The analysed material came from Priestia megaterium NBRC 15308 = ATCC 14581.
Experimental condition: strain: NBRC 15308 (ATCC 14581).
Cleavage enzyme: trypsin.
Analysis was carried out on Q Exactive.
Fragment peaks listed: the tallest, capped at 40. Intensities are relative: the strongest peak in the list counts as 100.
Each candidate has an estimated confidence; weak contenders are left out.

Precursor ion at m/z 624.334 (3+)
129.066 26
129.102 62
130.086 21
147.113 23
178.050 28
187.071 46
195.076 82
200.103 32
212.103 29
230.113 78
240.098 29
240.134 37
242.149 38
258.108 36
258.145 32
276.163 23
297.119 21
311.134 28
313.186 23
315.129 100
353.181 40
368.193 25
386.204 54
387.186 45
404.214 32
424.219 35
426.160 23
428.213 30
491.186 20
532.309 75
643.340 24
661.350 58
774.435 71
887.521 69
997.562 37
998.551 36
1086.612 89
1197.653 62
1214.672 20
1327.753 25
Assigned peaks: {"y1 +K": 147.113, "y3 +QE": 404.214, "y4 +K": 532.309, "y5 +E": 661.350, "y6 +L": 774.435, "y7 +L": 887.521, "y9 +AQ": 1086.612, "y10 +Q": 1214.672, "y11 +L": 1327.753, "b2 +TQ": 230.113, "y1-H2O": 129.102, "y1-NH3": 130.086, "y2-H2O": 258.145, "y3-H2O": 386.204, "y3-NH3": 387.186, "y5-H2O": 643.340, "y8-H2O": 997.562, "y8-NH3": 998.551, "y10-NH3": 1197.653, "b2-H2O": 212.103, "internal GE": 187.071, "internal QA": 200.103, "internal EQ-H2O": 240.098, "internal QL": 242.149, "internal EQ": 258.108, "internal QGE-H2O": 297.119, "internal LQA": 313.186, "internal QGE": 315.129, "internal GEQL": 428.213}
Candidates:
1) TQGEQLQAQLLEKQEK	0.99
Chemical formula: C79H135N23O29; Calculated monoisotopic mass: 1869.9796 Da; Intensity explained: 78%; Bonds covered: 10 of 15; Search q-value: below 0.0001; Species: Priestia megaterium; Observed mass: 1869.980 Da; Residues whose order the peaks leave open: T1-Q2, G3-Q5, A8-Q9, Q14-E15